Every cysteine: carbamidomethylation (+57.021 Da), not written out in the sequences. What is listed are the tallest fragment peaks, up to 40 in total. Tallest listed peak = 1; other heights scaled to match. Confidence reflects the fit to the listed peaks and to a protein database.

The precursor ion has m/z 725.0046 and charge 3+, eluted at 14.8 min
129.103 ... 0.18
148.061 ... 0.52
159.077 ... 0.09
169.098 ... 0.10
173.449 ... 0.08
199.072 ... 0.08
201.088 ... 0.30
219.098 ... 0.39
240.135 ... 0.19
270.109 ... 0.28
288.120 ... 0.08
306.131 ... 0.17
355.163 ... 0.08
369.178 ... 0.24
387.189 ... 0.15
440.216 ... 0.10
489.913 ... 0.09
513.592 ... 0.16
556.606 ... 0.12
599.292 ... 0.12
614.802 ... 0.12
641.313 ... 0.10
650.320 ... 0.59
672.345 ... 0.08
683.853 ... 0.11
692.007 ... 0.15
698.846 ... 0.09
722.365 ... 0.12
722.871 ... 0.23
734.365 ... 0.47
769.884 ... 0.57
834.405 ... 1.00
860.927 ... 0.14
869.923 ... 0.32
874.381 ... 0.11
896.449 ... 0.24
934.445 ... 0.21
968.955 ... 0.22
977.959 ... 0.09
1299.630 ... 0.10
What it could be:
#1 RNEGAAKETAEAAPAAEAESAE - 0.99
Chemical formula: C87H141N27O38 | Precursor mass error: -0.5 ppm | Intensity explained: 73% | Bond coverage: 11 of 21 | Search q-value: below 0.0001 | Neutral mass: 2171.992 Da | Order not fixed by the main ion series: R1-A6, K7-A12
Marked peaks:
m/z 148.061: y1
m/z 159.077: int(SA)
m/z 169.098: int(AP)
m/z 201.088: y2-H2O
m/z 219.098: y2
m/z 240.135: int(AAP)
m/z 288.120: y3-H2O
m/z 306.131: y3
m/z 369.178: int(EAAP)
m/z 440.216: int(PAAEA)
m/z 599.292: b6
m/z 614.802: b12 2+
m/z 641.313: b13-H2O 2+
m/z 650.320: b13 2+
m/z 698.846: b14 2+
m/z 734.365: b15 2+
m/z 769.884: b16 2+
m/z 834.405: b17 2+
m/z 869.923: b18 2+
m/z 874.381: y9
m/z 934.445: b19 2+
m/z 968.955: b20-H2O 2+
m/z 977.959: b20 2+
m/z 1299.630: b13

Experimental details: Recorded for this sample: organism: mouse cecal microbiota; treatment: 100% U-13C glucose labelling; medium: deoxygenated M9 medium with 0.3 g/L sodium thioglycolate; setting: anaerobic incubation. Peptides were produced with trypsin as the protease. Mass spectrometer: Orbitrap Fusion Lumos. Fragmentation method: HCD.